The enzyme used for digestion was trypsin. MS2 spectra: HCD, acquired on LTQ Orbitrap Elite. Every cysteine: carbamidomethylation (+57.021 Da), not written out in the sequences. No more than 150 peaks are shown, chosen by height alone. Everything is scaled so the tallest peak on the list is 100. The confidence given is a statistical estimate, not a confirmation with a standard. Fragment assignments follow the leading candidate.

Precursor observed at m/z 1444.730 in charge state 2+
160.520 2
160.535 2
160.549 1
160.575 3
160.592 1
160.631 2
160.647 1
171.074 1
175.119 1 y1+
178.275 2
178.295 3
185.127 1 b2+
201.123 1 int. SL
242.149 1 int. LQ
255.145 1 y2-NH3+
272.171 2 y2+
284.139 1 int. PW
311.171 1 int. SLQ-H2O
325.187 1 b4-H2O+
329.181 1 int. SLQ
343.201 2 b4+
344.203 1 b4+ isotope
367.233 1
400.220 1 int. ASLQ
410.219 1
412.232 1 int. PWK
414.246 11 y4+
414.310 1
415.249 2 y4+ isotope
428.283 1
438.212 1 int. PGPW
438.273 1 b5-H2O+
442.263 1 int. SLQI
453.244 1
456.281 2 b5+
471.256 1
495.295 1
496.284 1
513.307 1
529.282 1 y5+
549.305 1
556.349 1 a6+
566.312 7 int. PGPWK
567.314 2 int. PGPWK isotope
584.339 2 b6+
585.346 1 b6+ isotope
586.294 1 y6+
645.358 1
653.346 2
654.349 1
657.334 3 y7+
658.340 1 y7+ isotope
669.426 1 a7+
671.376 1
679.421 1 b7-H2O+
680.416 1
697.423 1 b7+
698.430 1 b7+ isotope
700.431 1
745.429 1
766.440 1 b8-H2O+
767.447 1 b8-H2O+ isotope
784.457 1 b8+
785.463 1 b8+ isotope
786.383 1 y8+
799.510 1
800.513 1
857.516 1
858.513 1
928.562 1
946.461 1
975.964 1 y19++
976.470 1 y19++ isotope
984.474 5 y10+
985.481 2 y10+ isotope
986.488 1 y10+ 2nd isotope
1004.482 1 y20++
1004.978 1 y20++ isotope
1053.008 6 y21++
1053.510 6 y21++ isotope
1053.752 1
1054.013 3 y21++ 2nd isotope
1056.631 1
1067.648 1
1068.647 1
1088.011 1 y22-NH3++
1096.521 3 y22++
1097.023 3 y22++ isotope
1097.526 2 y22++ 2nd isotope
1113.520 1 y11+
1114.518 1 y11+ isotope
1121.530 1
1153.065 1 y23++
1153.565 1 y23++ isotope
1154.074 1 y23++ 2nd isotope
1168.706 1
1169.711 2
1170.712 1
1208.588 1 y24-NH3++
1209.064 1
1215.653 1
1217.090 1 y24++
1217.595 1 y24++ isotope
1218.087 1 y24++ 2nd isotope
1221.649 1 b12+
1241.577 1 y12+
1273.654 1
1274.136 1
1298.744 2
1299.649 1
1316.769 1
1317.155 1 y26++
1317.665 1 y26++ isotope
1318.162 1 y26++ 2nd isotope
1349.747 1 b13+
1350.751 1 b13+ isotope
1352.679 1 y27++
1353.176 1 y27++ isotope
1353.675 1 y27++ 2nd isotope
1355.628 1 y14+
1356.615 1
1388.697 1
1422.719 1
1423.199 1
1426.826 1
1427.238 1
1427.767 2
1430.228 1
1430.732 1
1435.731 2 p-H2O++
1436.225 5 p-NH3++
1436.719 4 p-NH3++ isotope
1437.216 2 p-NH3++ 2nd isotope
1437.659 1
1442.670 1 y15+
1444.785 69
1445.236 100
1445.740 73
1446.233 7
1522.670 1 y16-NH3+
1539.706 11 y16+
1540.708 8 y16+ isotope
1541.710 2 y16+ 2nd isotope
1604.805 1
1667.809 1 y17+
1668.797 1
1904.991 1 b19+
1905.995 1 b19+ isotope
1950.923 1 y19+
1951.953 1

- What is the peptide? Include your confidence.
  LAASLQISPGPWKPSGGQEPTEAGDAAPR
Confidence in the match: very strong, 99%

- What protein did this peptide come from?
  Adenosine deaminase domain-containing protein 2 (Adad2, Q9D5P4), residues 14 to 42.

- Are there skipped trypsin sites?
  None were missed.